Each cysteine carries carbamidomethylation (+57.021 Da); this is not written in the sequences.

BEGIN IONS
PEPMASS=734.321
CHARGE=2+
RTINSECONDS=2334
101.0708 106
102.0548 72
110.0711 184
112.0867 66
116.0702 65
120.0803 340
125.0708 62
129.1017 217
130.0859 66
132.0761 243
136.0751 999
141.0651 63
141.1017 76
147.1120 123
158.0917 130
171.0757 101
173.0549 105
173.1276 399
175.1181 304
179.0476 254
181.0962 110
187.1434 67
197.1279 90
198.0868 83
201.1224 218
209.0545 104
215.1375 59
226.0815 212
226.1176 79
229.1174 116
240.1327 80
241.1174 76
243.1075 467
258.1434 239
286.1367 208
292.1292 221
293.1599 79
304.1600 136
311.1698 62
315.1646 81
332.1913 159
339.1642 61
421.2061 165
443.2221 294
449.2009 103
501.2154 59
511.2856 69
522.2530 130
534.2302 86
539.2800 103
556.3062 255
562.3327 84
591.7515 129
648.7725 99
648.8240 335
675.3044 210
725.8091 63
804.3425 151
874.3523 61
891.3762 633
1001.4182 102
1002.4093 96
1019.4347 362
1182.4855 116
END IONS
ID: N[Deamidated]GLYQSENQEER
Probability: 98%
Modifications: deamidation on N1 | Share of listed intensity explained: 43% | Bonds covered: 8 of 11 | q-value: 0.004 | From protein: Serrate RNA effector molecule homolog (Bm3078, A0A4E9F7N9) | Location: 422-433 | Order taken from the database: N1-G2, N8-E10
Annotated peaks: 101.07 [imm(Q)], 102.05 [imm(E)], 112.09 [imm(R-NH3)], 136.08 [imm(Y)], 158.09 [y_1-NH3], 173.05 [b_2], 175.12 [y_1], 258.14 [a_3], 286.14 [b_3], 304.16 [y_2], 421.21 [a_4], 449.20 [b_4], 501.22 [y_8-H2O++], 591.75 [y_9++], 675.30 [y_5], 725.81 [precursor-NH3++], 804.34 [y_6], 874.35 [y_7-NH3], 891.38 [y_7], 1001.42 [y_8-H2O], 1002.41 [y_8-NH3], 1019.43 [y_8], 1182.49 [y_9]

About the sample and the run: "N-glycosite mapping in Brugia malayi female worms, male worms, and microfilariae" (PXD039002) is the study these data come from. Sample source (organism): Brugia malayi. The peptides come from proteins digested with trypsin. Spectra were recorded on Q Exactive using HCD fragmentation.